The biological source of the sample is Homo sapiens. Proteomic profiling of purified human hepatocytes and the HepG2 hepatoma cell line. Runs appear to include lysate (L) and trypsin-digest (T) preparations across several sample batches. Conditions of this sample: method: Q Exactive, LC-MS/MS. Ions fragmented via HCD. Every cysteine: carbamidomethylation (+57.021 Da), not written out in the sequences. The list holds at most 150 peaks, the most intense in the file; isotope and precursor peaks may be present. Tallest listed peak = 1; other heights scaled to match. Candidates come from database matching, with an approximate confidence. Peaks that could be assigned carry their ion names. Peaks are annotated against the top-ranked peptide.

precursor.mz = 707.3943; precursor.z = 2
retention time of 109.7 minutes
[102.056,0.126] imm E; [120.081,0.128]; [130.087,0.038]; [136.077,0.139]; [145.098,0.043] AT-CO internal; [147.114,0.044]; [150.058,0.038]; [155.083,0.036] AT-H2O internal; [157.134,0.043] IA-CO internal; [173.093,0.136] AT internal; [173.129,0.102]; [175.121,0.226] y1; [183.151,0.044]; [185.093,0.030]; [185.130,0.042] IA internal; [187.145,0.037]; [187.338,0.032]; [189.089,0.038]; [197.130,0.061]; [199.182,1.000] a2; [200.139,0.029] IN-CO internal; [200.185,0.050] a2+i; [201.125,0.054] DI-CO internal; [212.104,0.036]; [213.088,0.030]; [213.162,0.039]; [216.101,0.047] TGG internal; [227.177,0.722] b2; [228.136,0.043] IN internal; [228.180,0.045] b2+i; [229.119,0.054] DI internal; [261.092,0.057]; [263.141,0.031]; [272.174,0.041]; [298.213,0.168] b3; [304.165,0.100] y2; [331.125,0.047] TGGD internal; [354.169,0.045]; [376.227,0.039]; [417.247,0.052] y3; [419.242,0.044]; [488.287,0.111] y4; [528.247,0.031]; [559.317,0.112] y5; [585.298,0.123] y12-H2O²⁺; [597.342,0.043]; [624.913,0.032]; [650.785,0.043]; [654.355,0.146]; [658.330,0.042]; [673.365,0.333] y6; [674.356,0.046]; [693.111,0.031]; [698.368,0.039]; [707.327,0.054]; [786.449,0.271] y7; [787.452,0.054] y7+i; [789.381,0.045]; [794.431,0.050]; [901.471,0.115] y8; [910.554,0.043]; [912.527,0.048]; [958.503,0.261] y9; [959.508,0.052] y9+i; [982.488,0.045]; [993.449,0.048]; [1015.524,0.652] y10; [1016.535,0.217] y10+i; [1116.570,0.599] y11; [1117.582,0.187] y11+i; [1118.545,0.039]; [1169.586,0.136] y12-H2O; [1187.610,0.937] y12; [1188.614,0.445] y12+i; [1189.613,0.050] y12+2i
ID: LIATGGDINAAIER
Posterior probability: 0.99
Next best: -
Modified residues: none | Formula: C60H104N18O21 | Calculated monoisotopic mass: 1412.7623 Da | Intensity explained: 80% | Order not shown by the fragments: none